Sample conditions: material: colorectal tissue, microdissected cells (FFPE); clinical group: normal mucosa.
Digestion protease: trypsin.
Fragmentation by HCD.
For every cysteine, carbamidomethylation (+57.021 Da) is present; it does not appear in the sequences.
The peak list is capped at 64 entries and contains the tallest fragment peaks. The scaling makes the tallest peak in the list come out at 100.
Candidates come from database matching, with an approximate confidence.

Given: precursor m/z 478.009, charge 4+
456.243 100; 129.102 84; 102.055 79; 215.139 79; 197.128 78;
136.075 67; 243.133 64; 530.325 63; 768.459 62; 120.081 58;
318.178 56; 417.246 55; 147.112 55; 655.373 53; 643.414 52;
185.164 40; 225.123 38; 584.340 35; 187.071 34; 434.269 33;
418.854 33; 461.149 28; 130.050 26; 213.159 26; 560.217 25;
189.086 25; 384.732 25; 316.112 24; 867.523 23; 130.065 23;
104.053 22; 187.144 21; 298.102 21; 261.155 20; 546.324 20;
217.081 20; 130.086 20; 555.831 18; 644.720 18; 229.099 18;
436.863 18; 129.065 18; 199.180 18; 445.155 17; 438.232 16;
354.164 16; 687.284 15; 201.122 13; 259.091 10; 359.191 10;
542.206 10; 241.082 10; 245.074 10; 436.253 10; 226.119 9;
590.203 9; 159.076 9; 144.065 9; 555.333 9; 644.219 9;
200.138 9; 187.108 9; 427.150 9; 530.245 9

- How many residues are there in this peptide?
  Number of residues: 17.

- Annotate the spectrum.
  147.112 -> y1 | 359.191 -> y3 | 456.243 -> y4 | 584.340 -> y5 | 655.373 -> y6 | 768.459 -> y7 | 384.732 -> y7^2 | 867.523 -> y8 | 434.269 -> y8^2 | 555.333 -> y10^2 | 243.133 -> b2 | 687.284 -> b6 | 129.102 -> y1-H2O | 130.086 -> y1-NH3 | 438.232 -> y4-H2O | 546.324 -> y10-H2O^2 | 225.123 -> b2-H2O | 354.164 -> b3-H2O | 102.055 -> a1 | 215.139 -> a2 | 298.102 -> internal EGE-H2O | 316.112 -> internal EGE | 445.155 -> internal EGEE

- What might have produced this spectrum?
  EIEGEEIEIVLAKPPDK, very strong, 99%
Further peaks fit a co-eluting peptide: DTEDVPMILVGNK/3 at m/z 477.58, with 217.081 -> b2 | 261.155 -> y2 | 318.178 -> y3 | 417.246 -> y4 | 461.149 -> b4 | 530.325 -> y5 | 560.217 -> b5 | 643.414 -> y6